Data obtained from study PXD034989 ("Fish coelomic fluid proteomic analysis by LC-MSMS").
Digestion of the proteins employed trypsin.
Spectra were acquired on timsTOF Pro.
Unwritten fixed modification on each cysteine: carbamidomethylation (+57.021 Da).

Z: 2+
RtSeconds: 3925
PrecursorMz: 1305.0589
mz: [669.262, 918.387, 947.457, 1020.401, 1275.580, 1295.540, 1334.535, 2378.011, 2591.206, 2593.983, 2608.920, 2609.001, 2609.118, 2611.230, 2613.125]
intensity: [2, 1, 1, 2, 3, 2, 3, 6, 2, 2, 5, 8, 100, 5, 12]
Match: ETPAQCGEFQWPCASNTQCIPK (60%) or none of these (40%)
Ion assignments: 2609.118 is parent, 1275.580 is y11, 1334.535 is b11, 669.262 is b6-18, 1020.401 is b9, 947.457 is y8